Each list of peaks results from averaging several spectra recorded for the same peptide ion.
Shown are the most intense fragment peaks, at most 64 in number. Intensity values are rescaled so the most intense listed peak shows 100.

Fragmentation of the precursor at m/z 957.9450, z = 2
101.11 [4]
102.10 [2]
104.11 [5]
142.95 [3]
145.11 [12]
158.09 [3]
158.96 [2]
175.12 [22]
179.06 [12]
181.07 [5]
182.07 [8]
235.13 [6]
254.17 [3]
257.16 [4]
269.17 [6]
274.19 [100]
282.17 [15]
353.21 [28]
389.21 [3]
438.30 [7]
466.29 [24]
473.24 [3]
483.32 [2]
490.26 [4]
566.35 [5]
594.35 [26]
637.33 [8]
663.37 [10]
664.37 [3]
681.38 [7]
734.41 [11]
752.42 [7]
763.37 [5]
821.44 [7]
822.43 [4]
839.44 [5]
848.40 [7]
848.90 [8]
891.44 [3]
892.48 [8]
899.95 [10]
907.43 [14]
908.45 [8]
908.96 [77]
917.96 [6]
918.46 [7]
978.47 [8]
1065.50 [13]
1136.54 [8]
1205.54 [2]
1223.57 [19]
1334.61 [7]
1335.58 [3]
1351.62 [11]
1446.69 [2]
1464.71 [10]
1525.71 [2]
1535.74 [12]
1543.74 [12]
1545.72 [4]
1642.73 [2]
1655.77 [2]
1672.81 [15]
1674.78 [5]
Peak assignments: 145.11 intact tag | 158.09 y1-17 | 175.12 y1 | 254.17 a1 | 257.16 y2-17 | 274.19 y2 | 282.17 b1 | 353.21 b2 | 389.21 y3 | 438.30 a3 | 466.29 b3 | 473.24 y4-17 | 490.26 y4 | 566.35 a4 | 594.35 b4 | 637.33 y5 | 663.37 b5-18 | 664.37 b5-18 M+1 | 681.38 b5 | 734.41 b6-18 | 752.42 b6 | 763.37 y7-98 | 821.44 b7-18 | 822.43 b7-18 M+1 | 892.48 b8-18 | 907.43 y9-98 | 908.45 y9-98 M+1 | 908.96 p-98^2 | 978.47 y10-98 | 1065.50 y11-98 | 1136.54 y12-98 | 1223.57 y13-98 | 1351.62 y14-98 | 1464.71 y15-98 | 1535.74 y16-98 | 1543.74 b15-98
Best match: (itraq4)-HALQSASAGSGS(ph)FTDVR
Chance of being right: 80%
Also possible: (itraq4)-HALQSASAGS(ph)GSFTDVR, 15%
Organism: Mus musculus

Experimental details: Sample source (organism): Mus musculus. Dissociation method: HCD.